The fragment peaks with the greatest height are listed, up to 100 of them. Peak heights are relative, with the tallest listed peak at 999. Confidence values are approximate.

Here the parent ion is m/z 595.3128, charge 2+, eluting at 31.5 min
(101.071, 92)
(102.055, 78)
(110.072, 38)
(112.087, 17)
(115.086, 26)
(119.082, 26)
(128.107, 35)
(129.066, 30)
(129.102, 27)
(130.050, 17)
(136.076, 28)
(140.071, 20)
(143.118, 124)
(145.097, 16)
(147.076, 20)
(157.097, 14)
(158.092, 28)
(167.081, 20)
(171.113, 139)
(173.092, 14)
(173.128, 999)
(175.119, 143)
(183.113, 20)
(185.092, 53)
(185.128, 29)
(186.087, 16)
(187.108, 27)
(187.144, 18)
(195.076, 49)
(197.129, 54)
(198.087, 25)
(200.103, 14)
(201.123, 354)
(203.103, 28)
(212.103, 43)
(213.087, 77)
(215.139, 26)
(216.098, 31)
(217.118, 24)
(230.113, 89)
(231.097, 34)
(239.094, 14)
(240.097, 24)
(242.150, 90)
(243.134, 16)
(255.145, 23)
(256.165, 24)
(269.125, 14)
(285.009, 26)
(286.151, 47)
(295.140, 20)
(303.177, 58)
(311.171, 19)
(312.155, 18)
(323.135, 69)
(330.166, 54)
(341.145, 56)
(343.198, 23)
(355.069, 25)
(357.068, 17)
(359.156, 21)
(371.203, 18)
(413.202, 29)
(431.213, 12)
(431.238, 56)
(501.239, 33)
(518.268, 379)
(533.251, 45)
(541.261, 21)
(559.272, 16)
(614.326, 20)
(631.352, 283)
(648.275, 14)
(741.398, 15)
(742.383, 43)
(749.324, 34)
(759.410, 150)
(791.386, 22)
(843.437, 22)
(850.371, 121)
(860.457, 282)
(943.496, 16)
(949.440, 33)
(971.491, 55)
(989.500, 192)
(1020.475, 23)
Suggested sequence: SLETQISQQR
Match probability: 99%
Modified residues: none | Elemental formula: C48H84N16O19 | Calculated mass: 1188.6099 Da | Precursor error: +1.0 ppm | Share of listed intensity explained: 74% | Backbone bonds with an ion: 8 of 9 | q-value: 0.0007 | Observed mass: 1188.611 Da | Specificity: one end was not made by the enzyme | Order taken from the database: S1-L2
Identified fragments: 175.12: y1, 303.18: y2, 431.24: y3, 518.27: y4, 631.35: y5, 759.41: y6, 860.46: y7, 989.50: y8, 201.12: b2, 330.17: b3, 431.21: b4, 559.27: b5, 158.09: y1-NH3, 286.15: y2-NH3, 501.24: y4-NH3, 614.33: y5-NH3, 741.40: y6-H2O, 742.38: y6-NH3, 371.20: y6-H2O++, 843.44: y7-NH3, 971.49: y8-H2O, 183.11: b2-H2O, 312.16: b3-H2O, 413.20: b4-H2O, 541.26: b5-H2O, 173.13: a2, 198.09: SQ-H2O internal, 203.10: ET-CO internal, 212.10: TQ-H2O internal, 213.09: ET-H2O internal, 215.14: LE-CO internal, 216.10: SQ internal, 230.11: TQ internal, 231.10: ET internal, 242.15: QI internal, 243.13: LE internal, 341.15: ETQ-H2O internal, 343.20: TQI internal, 359.16: ETQ internal, 101.07: imm(Q), 102.06: imm(E), 112.09: imm(R-NH3)

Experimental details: The sample under study is from Synechococcus elongatus PCC 7942 = FACHB-805. Proteolytic enzyme: trypsin. Acquisition instrument: Q Exactive.